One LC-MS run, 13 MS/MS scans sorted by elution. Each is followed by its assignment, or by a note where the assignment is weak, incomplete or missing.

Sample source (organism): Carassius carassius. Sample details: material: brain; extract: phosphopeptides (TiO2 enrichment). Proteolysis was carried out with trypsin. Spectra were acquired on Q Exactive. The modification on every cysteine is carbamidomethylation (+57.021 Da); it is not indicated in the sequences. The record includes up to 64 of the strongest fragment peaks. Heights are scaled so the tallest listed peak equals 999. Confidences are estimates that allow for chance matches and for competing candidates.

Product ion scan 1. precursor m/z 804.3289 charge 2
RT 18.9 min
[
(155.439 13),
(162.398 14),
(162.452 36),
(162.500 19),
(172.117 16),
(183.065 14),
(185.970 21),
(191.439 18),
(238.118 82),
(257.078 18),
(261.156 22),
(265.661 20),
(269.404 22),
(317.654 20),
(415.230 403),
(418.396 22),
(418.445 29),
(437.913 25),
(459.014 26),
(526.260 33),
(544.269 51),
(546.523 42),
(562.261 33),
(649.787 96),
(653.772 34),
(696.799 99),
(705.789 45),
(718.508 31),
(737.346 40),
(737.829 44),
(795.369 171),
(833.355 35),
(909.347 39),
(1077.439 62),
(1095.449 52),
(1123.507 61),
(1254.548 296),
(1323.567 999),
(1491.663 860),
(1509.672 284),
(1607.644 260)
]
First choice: VS[Phospho]SMDNVNHEPGGGK, 55%; VSS[Phospho]MDNVNHEPGGGK, 45%
Positional isomers that this scan does not fully resolve.
Annotated peaks for the first candidate: y(13)-H2O (1323.57), y(5) (415.23), y(12) (1254.55), precursor (1607.64), y(8) (795.37), y(11) (1123.51), b(10)-H3PO4 (1095.45), y(6) (544.27), b(13)-H3PO4²⁺ (653.77), y(11)²⁺ (562.26), y(6)-H2O (526.26), y(3) (261.16)

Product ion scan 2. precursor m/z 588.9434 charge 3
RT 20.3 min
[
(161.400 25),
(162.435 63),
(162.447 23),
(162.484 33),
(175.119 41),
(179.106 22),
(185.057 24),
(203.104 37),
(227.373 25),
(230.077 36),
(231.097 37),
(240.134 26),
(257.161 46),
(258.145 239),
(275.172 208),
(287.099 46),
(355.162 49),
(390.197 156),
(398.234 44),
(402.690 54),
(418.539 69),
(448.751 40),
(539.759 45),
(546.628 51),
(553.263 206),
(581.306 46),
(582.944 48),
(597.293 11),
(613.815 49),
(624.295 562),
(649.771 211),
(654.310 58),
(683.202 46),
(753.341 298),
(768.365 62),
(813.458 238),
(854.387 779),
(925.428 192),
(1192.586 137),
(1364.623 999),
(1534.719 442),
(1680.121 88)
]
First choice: RKSLS[Phospho]STATEAYDQK, 40%; RKSLSS[Phospho]TATEAYDQK, 25%; RKS[Phospho]LSSTATEAYDQK, 25%
Positional isomers that this scan does not fully resolve.
Annotated peaks for the first candidate: y(7) (854.39), y(5) (624.30), y(6) (753.34), y(2)-NH3 (258.15), b(8)-H3PO4 (813.46), y(2) (275.17), y(4) (553.26), y(8) (925.43), y(3) (390.20), precursor-H2O³⁺ (582.94), y(2)-H2O (257.16), int TE-CO (203.10), int TE (231.10)

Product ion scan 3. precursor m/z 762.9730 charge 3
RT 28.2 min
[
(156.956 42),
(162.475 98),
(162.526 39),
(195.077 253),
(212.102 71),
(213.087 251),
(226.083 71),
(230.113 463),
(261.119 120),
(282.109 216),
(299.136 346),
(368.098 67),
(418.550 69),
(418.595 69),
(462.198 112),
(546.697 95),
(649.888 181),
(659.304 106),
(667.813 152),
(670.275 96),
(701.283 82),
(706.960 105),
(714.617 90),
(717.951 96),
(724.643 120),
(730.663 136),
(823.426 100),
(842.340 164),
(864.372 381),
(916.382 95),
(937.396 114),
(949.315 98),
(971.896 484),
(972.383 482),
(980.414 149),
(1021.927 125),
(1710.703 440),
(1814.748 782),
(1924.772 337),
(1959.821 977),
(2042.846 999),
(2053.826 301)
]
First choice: TQS[Phospho]YYDDLKNHHENNSNQ, 90%
PTMs: phosphorylation on S3
Formula: C91H132N29O39P
Theoretical neutral mass: 2285.8975 Da
Mass error: -0.1 ppm
Backbone bonds with an ion: 6 of 17
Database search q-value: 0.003
Order taken from the database: T1-Q2, S3-Y4, Y5-D7, L8-H11, H12-N14, N15-S16, N17-Q18
Annotated peaks: b(17)-H3PO4 (2042.85), y(16)-H3PO4 (1959.82), b(2) (230.11), y(14)-NH3 (1710.70), y(14)²⁺ (864.37), b(3)-H3PO4 (299.14), b(2)-NH3 (213.09), y(7) (842.34), y(11)²⁺ (667.81), y(16)-H3PO4²⁺ (980.41), b(17)-H3PO4²⁺ (1021.93), y(2) (261.12), y(15)-NH3²⁺ (937.40), y(4) (462.20), y(11)-NH3²⁺ (659.30), b(2)-H2O (212.10)

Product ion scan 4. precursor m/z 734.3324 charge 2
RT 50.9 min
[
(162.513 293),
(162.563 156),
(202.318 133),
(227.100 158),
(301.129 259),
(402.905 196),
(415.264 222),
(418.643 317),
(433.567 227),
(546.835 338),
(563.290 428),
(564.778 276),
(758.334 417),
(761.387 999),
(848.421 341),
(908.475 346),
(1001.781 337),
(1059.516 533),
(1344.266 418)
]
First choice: IQS[Phospho]PNSPTPGSFR, 90%
PTMs: phosphorylation on S3
Formula: C60H95N18O23P
Theoretical neutral mass: 1466.6555 Da
Mass error: -3.6 ppm
Backbone bonds with an ion: 4 of 12
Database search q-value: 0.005
Order taken from the database: I1-S3, P4-N5, P7-T8, P9-R13
Annotated peaks: y(7) (761.39), y(10) (1059.52), y(5) (563.29), y(8) (848.42), y(11)-H3PO4²⁺ (564.78)

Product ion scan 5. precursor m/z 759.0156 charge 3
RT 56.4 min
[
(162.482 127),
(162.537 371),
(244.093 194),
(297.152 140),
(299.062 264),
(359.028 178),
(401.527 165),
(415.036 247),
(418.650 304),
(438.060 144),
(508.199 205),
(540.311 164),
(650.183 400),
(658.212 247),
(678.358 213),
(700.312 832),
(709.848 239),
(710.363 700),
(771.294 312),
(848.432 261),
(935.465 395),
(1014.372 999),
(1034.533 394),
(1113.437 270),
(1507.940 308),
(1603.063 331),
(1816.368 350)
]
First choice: M[Oxidation]HDEEIQDVQVSVQSQQMK, 90%
PTMs: oxidation on M1
Formula: C92H151N27O36S2
Theoretical neutral mass: 2274.0256 Da
Mass error: -0.3 ppm
Backbone bonds with an ion: 7 of 18
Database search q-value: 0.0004
Order taken from the database: M1-E5, Q7-D8, V13-K19
Annotated peaks: b(8) (1014.37), y(8) (935.47), y(9) (1034.53), b(6) (771.29), b(9) (1113.44), y(7) (848.43), b(5) (658.21)

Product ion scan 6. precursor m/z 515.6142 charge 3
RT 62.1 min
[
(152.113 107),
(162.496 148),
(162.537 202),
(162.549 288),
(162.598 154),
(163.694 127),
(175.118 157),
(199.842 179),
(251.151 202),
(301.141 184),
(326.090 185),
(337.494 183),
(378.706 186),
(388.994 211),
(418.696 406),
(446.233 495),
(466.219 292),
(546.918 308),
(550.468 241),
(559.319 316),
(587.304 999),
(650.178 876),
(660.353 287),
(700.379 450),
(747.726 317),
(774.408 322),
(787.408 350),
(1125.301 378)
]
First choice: KSIEELANTLNNAK, 90%
PTMs: none
Formula: C65H113N19O24
Theoretical neutral mass: 1543.8206 Da
Mass error: +0.1 ppm
Backbone bonds with an ion: 5 of 13
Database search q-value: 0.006
Order taken from the database: K1-E5, N8-T9, N11-K14
Annotated peaks: b(5) (587.30), y(4) (446.23), b(6) (700.38), y(7) (774.41), y(5) (559.32), y(7)-H2O²⁺ (378.71)

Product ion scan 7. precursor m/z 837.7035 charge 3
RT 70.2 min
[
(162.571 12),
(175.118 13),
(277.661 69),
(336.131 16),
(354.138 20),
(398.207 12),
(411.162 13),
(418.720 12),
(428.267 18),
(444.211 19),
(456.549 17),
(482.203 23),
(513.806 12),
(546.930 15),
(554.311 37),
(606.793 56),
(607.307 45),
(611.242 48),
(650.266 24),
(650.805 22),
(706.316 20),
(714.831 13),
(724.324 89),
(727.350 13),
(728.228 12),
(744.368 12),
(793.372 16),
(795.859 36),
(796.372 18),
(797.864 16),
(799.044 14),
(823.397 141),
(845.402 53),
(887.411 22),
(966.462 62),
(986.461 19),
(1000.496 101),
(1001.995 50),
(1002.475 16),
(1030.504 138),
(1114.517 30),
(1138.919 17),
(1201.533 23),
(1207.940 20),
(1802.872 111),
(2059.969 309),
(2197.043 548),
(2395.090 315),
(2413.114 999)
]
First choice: TDHGAEIVYQSPDISMDGS[Phospho]PRR, 98%
PTMs: phosphorylation on S19
Formula: C101H160N31O40PS
Theoretical neutral mass: 2510.0897 Da
Mass error: -0.4 ppm
Backbone bonds with an ion: 11 of 21
Order taken from the database: T1-H3, P12-S19, P20-R21
Annotated peaks: y(20)-H3PO4 (2197.04), y(19)-H3PO4 (2059.97), b(8) (823.40), y(19)-H3PO4²⁺ (1030.50), y(16)-H3PO4 (1802.87), y(9)-H3PO4 (1000.50), b(7) (724.32), y(5)-H3PO4²⁺ (277.66), y(17)-H3PO4²⁺ (966.46), y(11)-H3PO4²⁺ (606.79), y(15)-H3PO4²⁺ (845.40), y(18)-H3PO4²⁺ (1002.00), b(6) (611.24), y(5)-H3PO4 (554.31), y(14)-H3PO4²⁺ (795.86), b(10) (1114.52), b(11) (1201.53), b(5) (482.20), y(8)-H3PO4 (887.41), b(7)-H2O (706.32), b(3) (354.14), y(8)-H3PO4²⁺ (444.21), b(9) (986.46), y(3) (428.27), b(3)-H2O (336.13), b(4) (411.16), y(1) (175.12)

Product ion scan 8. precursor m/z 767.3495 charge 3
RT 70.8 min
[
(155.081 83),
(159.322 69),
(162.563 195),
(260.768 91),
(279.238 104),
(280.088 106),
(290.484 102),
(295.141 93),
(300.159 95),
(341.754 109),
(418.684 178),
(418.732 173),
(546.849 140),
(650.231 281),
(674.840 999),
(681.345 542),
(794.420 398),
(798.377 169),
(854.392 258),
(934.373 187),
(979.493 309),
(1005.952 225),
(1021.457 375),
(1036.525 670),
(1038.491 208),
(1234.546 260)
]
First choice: S[Phospho]KSVDGGGPSPGASGGQLCQFVK, 30%; SKS[Phospho]VDGGGPSPGASGGQLCQFVK, 25%; SKSVDGGGPS[Phospho]PGASGGQLCQFVK, 5%
Positional isomers that this scan does not fully resolve.
Annotated peaks for the first candidate: y(13)²⁺ (674.84), y(9) (1036.53), y(5) (681.35), y(6) (794.42), y(8) (979.49), b(10)-H3PO4 (854.39), b(10)-H2O (934.37), int GP (155.08)

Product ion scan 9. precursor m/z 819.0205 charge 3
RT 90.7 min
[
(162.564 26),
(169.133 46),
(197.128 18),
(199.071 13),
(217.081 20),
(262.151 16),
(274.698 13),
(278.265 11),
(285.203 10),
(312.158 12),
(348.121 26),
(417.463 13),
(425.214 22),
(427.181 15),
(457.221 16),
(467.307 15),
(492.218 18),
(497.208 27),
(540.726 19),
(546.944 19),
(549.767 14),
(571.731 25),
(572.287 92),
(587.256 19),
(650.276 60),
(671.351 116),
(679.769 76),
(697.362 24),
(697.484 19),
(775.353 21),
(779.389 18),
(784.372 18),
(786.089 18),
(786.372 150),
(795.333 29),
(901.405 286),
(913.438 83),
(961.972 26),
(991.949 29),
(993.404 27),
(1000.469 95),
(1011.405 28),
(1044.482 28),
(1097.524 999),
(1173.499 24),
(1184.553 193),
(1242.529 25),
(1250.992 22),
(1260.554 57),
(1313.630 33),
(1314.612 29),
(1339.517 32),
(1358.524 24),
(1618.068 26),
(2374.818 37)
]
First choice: RKS[Phospho]IDDSEMESPVDDVFYSR, 99%
PTMs: phosphorylation on S3
Formula: C100H156N27O41PS
Theoretical neutral mass: 2454.0410 Da
Mass error: -0.6 ppm
Backbone bonds with an ion: 13 of 19
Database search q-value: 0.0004
Order taken from the database: R1-K2, S3-D6, S7-E8, S19-R20
Annotated peaks: y(9) (1097.52), y(7) (901.41), y(10) (1184.55), y(6) (786.37), y(5) (671.35), y(8) (1000.47), y(4) (572.29), b(8)-H3PO4 (913.44), b(11)²⁺ (679.77), b(11)-H3PO4 (1260.55), int PV-CO (169.13), b(6) (795.33), b(8) (1011.41), b(9)-H3PO4 (1044.48), b(8)-H2O²⁺ (497.21), b(8)-H2O (993.40), int SEM (348.12), b(9)²⁺ (571.73), b(10)-H3PO4 (1173.50), b(11) (1358.52), b(6)-H3PO4 (697.36), y(3) (425.21), int SE (217.08), b(10)-H3PO4²⁺ (587.26), y(8)-NH3²⁺ (492.22), int PV (197.13), b(8)-H3PO4²⁺ (457.22), y(2) (262.15), int PVDD (427.18), b(4)-H3PO4 (467.31), int SE-H2O (199.07), b(2) (285.20)

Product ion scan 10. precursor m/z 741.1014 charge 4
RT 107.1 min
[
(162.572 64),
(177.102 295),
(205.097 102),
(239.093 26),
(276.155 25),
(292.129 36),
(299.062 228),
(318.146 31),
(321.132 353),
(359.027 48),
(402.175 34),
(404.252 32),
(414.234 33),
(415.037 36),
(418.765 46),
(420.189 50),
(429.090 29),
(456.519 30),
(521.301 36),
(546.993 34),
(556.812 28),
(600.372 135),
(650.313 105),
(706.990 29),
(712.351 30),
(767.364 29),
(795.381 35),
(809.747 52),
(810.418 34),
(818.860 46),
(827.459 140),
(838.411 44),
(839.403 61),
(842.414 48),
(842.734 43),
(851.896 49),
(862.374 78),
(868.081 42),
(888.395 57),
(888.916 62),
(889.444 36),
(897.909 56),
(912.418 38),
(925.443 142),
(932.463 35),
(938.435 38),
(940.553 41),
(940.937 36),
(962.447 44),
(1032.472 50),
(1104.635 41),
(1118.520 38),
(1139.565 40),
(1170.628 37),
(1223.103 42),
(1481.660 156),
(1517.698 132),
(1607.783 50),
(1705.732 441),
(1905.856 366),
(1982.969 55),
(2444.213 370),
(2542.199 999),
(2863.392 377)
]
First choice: GFSGAPPLTATSVEEAGT[Phospho]VALSAS[Phospho]PVKEK, 95%
PTMs: phosphorylation on T18 and phosphorylation on S24
Formula: C123H203N31O49P2
Theoretical neutral mass: 2960.3821 Da
Mass error: -1.9 ppm
Backbone bonds with an ion: 12 of 28
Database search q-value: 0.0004
Order taken from the database: G1-F2, G4-A5, P7-V13, A16-L21, P25-V26, E28-K29
Annotated peaks: y(24) (2542.20), y(24)-H3PO4 (2444.21), b(20)-H2O (1905.86), a(2) (177.10), y(8) (925.44), y(8)-H3PO4 (827.46), y(5) (600.37), y(14) (1517.70), b(2) (205.10), y(16)-H3PO4²⁺ (839.40), y(16)²⁺ (888.40), b(5) (420.19), y(7) (838.41), y(23)²⁺ (1223.10), y(9)-H3PO4 (940.55), b(3) (292.13), y(18)-H3PO4²⁺ (932.46), b(9)-H2O (810.42), b(5)-H2O (402.18), y(8)-H3PO4²⁺ (414.23), y(3) (404.25), y(6) (767.36), y(2) (276.16)

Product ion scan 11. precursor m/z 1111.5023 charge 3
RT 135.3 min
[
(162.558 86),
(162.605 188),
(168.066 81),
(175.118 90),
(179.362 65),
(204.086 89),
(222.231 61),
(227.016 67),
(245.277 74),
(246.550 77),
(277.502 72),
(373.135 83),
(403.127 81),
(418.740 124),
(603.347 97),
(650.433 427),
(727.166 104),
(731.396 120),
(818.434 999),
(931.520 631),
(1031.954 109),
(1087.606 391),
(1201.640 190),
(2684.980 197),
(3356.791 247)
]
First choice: SDSMQQNLLHGYAFS[Phospho]QDENGVLSQSEVIR, 30%; S[Phospho]DSMQQNLLHGYAFSQDENGVLSQSEVIR, 25%; SDS[Phospho]MQQNLLHGYAFSQDENGVLSQSEVIR, 25%; SDSMQQNLLHGY[Phospho]AFSQDENGVLSQSEVIR, 5%
Positional isomers that this scan does not fully resolve.
Annotated peaks for the first candidate: y(7) (818.43), y(8) (931.52), y(10) (1087.61), y(11) (1201.64), y(6) (731.40), y(5) (603.35), y(1) (175.12), int QDE (373.14), b(4)-H2O (403.13)

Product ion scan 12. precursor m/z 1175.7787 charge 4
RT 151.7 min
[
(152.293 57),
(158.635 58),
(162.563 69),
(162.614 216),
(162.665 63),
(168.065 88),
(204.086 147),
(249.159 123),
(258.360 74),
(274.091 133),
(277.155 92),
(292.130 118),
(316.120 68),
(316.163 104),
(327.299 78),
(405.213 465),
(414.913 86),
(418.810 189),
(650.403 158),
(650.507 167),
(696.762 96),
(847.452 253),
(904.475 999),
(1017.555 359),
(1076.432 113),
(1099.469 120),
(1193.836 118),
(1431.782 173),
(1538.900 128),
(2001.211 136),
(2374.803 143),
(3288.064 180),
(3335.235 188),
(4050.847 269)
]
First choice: IYQFPDCDSDEDEDFKQQDQELKDS[Phospho]IPFAVIGSNTVVEAK, 35%; IYQFPDCDS[Phospho]DEDEDFKQQDQELKDSIPFAVIGSNTVVEAK, 25%
Positional isomers that this scan does not fully resolve.
Annotated peaks for the first candidate: y(9) (904.48), b(3) (405.21), y(10) (1017.56), y(36)-H3PO4 (4050.85), y(8) (847.45), y(14) (1431.78), a(2) (249.16), int YQ (292.13), int PFA (316.16), b(2) (277.16)

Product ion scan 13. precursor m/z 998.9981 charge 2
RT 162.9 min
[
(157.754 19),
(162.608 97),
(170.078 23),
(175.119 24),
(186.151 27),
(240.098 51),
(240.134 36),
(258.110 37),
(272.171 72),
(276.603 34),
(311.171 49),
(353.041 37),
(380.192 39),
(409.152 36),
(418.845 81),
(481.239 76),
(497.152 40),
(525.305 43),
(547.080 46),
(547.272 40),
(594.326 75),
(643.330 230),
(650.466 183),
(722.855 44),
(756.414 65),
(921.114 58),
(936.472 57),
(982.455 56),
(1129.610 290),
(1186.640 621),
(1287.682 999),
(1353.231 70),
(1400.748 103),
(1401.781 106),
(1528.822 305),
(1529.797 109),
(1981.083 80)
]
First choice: TS[Phospho]SLGAITGPYLIGQWPR, 40%; TSS[Phospho]LGAITGPYLIGQWPR, 30%; T[Phospho]SSLGAITGPYLIGQWPR, 25%
Positional isomers that this scan does not fully resolve.
Annotated peaks for the first candidate: y(11) (1287.68), y(10) (1186.64), y(14) (1528.82), y(9) (1129.61), y(5) (643.33), y(2) (272.17), y(6) (756.41), b(3)-H3PO4 (258.11), y(1) (175.12)